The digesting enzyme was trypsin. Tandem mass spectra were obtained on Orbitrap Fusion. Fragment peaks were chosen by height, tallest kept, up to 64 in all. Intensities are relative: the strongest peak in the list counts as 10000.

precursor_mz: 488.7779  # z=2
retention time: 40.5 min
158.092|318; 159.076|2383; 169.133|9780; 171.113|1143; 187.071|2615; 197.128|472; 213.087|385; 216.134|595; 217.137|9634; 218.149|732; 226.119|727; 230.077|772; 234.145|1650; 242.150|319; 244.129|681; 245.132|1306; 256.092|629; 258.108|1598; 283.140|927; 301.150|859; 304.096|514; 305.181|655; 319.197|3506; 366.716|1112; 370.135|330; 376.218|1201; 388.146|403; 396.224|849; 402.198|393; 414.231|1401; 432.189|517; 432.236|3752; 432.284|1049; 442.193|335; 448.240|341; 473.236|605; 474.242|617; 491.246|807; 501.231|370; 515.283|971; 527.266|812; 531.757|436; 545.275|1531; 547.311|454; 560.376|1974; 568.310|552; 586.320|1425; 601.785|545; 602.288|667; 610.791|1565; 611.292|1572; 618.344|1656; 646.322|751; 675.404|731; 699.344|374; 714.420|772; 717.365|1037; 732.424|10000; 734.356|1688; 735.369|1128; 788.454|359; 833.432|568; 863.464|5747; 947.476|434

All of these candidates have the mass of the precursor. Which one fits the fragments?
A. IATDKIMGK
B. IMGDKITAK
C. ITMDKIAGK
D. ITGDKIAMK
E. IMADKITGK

B, i.e. IMGDKITAK. For the b and y ions, the match counts are 2 for A, 11 for B, 2 for C, 3 for D and 6 for E.

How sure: 99%
Assigned peaks:
DK-CO internal: 216.134
a2: 217.137
y2: 218.149
DK internal: 244.129
b2: 245.132
GDK internal: 301.150
MGD internal: 304.096
y3: 319.197
y7^2: 366.716
GDKI internal: 414.231
MGDK internal: 432.189
y8^2: 432.236
y4: 432.284
b5-H2O: 527.266
b5: 545.275
y5: 560.376
y6: 675.404
y7-H2O: 714.420
y7: 732.424
y8: 863.464
Likely also present: AGIGTDNVDKDAASK, 3+, precursor 487.91. Ions: y2 234.145, b3 242.150, y3 305.181, y4 376.218, y5 491.246, y8 833.432, y9 947.476